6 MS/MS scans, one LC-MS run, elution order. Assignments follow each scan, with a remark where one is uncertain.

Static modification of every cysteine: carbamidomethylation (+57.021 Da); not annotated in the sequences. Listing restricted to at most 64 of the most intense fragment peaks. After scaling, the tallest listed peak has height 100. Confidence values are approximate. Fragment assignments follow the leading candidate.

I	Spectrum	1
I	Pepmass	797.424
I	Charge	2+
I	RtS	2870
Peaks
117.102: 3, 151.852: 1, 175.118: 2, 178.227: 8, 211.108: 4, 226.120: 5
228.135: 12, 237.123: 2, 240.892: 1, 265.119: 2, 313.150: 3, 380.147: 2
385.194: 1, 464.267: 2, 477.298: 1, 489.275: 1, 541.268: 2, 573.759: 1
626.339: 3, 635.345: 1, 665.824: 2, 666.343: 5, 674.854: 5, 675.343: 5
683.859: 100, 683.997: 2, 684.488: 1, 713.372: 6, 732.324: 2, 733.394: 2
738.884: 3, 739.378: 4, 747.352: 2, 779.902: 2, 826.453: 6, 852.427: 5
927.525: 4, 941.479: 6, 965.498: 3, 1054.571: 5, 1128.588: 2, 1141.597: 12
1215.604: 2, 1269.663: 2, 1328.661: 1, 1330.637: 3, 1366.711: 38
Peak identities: y_1 +R at 175.12; y_4 +NSL at 489.28; y_5 +H at 626.34; y_6 +S at 713.37; y_7 +L at 826.45; y_8 +D at 941.48; y_9 +L at 1054.57; y_10 +S at 1141.60; y_11 +Q at 1269.66; y_12 +P at 1366.71; y_12²⁺ at 683.86; b_2 +VQ at 228.14; y_12-H2O²⁺ at 674.85; y_12-NH3²⁺ at 675.34; y_13-H2O²⁺ at 738.88; y_13-NH3²⁺ at 739.38; b_2-NH3 at 211.11; b_6-H2O at 635.35; int(QP) at 226.12; int(PQS) at 313.15
Likeliest peptide: VQPQSLDLSHNSLR [secure, 99%]

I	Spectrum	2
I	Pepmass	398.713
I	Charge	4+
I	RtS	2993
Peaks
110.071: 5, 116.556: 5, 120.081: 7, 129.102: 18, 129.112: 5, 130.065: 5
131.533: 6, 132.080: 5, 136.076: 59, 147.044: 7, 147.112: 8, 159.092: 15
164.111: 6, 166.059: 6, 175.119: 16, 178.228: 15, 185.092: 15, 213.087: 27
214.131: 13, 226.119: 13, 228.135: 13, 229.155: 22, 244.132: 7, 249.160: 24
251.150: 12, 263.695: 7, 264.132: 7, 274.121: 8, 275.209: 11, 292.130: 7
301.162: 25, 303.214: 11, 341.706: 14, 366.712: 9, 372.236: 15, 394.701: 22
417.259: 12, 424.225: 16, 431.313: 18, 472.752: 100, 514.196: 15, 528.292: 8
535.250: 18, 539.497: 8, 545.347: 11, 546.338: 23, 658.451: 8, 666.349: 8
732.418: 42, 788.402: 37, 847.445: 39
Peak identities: y_1 +R at 175.12; y_2 +K at 303.21; y_3 +K at 431.31; y_4 +D at 546.34; y_5 +W at 732.42; y_5²⁺ at 366.71; y_6 +D at 847.45; y_6²⁺ at 424.23; y_7²⁺ +P at 472.75; b_3 +GSV at 244.13; b_5 +QY at 535.25; y_10-NH3²⁺ at 666.35; b_3-H2O at 226.12; int(PD-CO) at 185.09; int(PD) at 213.09; int(VQ) at 228.14; int(QY) at 292.13; int(PDWD) at 514.20; imm R at 129.11; imm Y at 136.08; imm W at 159.09
Likeliest peptide: GSVQYLPDWDKKR [secure, 99%]

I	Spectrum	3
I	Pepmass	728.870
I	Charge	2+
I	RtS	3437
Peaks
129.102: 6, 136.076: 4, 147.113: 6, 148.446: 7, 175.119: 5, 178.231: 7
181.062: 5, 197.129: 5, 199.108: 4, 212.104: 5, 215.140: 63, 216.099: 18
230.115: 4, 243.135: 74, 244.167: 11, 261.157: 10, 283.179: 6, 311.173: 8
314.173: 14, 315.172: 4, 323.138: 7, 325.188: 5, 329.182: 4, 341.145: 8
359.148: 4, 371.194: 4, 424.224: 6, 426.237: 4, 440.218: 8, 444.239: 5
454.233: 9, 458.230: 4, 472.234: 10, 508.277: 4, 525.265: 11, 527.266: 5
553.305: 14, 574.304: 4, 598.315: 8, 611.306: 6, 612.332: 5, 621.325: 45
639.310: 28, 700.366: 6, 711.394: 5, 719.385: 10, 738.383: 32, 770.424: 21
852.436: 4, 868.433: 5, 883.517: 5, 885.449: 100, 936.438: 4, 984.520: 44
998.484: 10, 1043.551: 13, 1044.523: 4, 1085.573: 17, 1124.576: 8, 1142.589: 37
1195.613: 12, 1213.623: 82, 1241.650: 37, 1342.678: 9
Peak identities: y_1 +K at 147.11; y_2 +P at 244.17; y_5 +CGI at 574.30; y_7 +PV at 770.42; y_8 +L at 883.52; y_9 +C at 1043.55; y_11 +PT at 1241.65; y_11²⁺ at 621.33; b_2 +SQ at 216.10; y_1-H2O at 129.10
Likeliest peptide: SQPTCLPVCGIPK [secure, 99%]
Probably mixed in: LEAGTVFVNTYNK [z=2] - b_2 at 243.14; y_2 at 261.16; b_3 at 314.17; b_4 at 371.19; y_3 at 424.22; y_5 at 639.31; y_6 at 738.38; y_7 at 885.45; y_8 at 984.52; y_9 at 1085.57; y_10 at 1142.59; b_11 at 1195.61; y_11 at 1213.62; y_12 at 1342.68

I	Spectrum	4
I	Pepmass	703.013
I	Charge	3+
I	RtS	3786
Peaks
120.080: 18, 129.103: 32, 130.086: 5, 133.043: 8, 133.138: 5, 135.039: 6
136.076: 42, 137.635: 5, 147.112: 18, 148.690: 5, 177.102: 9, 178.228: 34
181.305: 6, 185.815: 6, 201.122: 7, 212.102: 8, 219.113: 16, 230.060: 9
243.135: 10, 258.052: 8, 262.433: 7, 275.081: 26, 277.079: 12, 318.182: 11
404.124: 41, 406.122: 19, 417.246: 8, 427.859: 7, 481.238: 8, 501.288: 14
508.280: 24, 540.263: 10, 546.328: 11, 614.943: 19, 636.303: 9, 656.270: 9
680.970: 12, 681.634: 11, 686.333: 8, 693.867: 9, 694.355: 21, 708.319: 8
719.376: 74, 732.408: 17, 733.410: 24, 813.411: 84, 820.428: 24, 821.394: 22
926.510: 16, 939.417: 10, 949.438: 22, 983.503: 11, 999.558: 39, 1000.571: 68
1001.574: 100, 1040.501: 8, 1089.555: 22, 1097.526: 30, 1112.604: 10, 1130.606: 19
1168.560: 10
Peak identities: y_1 +K at 147.11; y_4 +PTY at 508.28; y_6 +PN at 719.38; y_7 +T at 820.43; y_8 +Y at 983.50; y_9 +G at 1040.50; y_10 +G at 1097.53; y_11 +A at 1168.56; b_6 at 636.30; y_1-NH3 at 130.09; y_10-H2O²⁺ at 540.26; a_2 at 129.10; imm F at 120.08; imm Y at 136.08
Likeliest peptide: GVYSTQVGFAGGYTPNPTYK [probable, 90%]

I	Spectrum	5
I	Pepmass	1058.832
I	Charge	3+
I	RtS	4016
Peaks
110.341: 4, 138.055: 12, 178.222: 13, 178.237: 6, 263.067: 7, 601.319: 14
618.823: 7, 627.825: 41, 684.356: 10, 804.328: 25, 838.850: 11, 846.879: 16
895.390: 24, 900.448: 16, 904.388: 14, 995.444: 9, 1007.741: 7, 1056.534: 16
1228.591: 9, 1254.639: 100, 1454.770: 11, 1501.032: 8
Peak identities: y_5 at 601.32; y_8 +NAN at 900.45; y_10 +GV at 1056.53; y_12 +PT at 1254.64; y_12²⁺ at 627.83; y_13²⁺ +L at 684.36; y_14 +S at 1454.77; b_16²⁺ at 804.33; b_18²⁺ +IS at 904.39; y_12-H2O²⁺ at 618.82; b_18-H2O²⁺ at 895.39
Likeliest peptide: LSSEESSSGSSHAVM[Oxidation]DISLPTGVNANPEDLK [uncertain, 60%]

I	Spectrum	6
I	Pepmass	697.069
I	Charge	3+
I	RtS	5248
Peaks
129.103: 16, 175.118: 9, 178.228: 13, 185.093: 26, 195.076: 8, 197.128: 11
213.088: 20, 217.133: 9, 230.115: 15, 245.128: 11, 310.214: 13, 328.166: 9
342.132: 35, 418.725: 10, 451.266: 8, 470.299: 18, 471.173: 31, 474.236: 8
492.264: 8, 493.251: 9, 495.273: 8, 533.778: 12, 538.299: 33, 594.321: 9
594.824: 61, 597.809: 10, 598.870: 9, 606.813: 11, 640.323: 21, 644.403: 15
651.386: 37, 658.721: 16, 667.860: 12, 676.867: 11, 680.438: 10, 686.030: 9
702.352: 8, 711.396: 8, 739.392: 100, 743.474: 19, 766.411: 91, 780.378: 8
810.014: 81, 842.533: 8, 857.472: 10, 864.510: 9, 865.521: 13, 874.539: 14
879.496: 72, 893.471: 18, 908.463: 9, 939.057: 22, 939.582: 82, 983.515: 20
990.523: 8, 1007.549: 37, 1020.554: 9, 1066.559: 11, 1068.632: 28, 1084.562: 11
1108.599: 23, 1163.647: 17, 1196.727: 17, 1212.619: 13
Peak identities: y_6 at 644.40; y_7 +V at 743.47; y_8 +V at 842.53; y_9 +P at 939.58; y_9²⁺ at 470.30; y_10 +E at 1068.63; y_11 +K at 1196.73; y_11²⁺ at 598.87; y_15²⁺ at 810.01; y_16²⁺ +E at 874.54; y_17²⁺ +E at 939.06; y_18³⁺ +P at 658.72; b_2 +DP at 213.09; b_3 +E at 342.13; b_4 +E at 471.17; b_7 +PVL at 780.38; b_8 +L at 893.47; y_1-H2O at 129.10; y_16-H2O²⁺ at 865.52; b_2-H2O at 195.08; a_2 at 185.09; int(PVL) at 310.21; int(PVLLKE) at 680.44
Likeliest peptide: DPEEPVLLKEPVVLALAEK [secure, 99%]
Probably mixed in: LNQHFVPFTQLDLSYLR [z=3] - y_1 at 175.12; y_3 at 451.27; b_4 at 493.25; y_4 at 538.30; b_5 at 640.32; y_5 at 651.39; b_6 at 739.39; y_6 at 766.41; y_7 at 879.50; b_8 at 983.52; y_8 at 1007.55; b_9 at 1084.56; y_9 at 1108.60; b_10 at 1212.62

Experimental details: Proteolytic enzyme: trypsin. Precursors were fragmented using HCD; instrument: Orbitrap Fusion Lumos.